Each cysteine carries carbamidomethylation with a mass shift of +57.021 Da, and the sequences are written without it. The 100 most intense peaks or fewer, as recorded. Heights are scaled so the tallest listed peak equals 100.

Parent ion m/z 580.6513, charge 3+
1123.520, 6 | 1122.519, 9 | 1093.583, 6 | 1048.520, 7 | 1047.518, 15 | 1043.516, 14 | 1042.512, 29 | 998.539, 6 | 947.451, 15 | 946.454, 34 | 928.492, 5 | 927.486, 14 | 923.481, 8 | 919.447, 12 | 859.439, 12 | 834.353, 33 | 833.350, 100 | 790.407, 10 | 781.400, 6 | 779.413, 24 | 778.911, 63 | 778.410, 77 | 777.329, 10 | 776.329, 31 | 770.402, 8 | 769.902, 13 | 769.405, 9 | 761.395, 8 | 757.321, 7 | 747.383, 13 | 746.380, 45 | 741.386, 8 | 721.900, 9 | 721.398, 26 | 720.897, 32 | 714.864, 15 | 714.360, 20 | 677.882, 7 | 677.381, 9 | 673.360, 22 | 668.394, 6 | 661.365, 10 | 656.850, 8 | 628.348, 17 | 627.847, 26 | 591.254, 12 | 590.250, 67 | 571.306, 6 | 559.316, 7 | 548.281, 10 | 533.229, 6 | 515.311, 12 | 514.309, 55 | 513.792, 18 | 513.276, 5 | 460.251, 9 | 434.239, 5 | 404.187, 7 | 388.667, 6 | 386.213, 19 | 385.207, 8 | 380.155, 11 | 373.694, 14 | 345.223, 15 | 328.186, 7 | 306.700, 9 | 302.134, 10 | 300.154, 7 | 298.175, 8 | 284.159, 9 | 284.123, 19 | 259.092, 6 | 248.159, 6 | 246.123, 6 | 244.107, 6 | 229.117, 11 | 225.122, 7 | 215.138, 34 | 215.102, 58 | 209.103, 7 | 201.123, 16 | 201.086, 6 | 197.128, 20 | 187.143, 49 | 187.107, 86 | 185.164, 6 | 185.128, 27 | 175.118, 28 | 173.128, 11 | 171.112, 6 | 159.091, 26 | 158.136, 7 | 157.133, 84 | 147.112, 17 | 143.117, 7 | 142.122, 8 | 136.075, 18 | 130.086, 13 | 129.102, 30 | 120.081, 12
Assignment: ALDSVLDQLRDPNRK - high, 99%
Monoisotopic mass: 1738.9326 Da
Precursor mass error: -0.3 ppm
Share of listed intensity explained: 36%
Cleavages seen: 8 of 14
From protein: Selenoprotein J (selenoj, A0A671Y2R8)
Position in protein: 212-226
Neutral mass: 1738.932 Da
Order not shown by the fragments: A1-L2, Q8-D11, P12-R14
Identified fragments:
- 147.112: y1
- 514.309: y4
- 513.792: y8(2+)
- 571.306: y9(2+)
- 627.847: y10(2+)
- 677.381: y11(2+)
- 720.897: y12(2+)
- 778.410: y13(2+)
- 185.128: b2
- 300.154: b3
- 714.360: b7
- 129.102: y1-H2O
- 130.086: y1-NH3
- 769.405: y13-H2O(2+)
- 769.902: y13-NH3(2+)
- 157.133: a2
- 284.123: int DSV-H2O
- 302.134: int DSV
- 328.186: int VLD
- 513.276: int DQLR
- 158.136: a2 M+1
- 515.311: y4 M+1
- 628.348: y10(2+) M+1
- 677.882: y11(2+) M+1
- 721.398: y12(2+) M+1
- 721.900: y12(2+) M+2
- 770.402: y13-NH3(2+) M+1
- 778.911: y13(2+) M+1
- 779.413: y13(2+) M+2

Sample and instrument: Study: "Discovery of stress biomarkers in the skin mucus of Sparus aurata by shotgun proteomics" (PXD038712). Sampled organism(s): Sparus aurata. The sample: material: skin mucus; treatment: hypoxia. Proteins were proteolysed with trypsin. MS used: Q Exactive.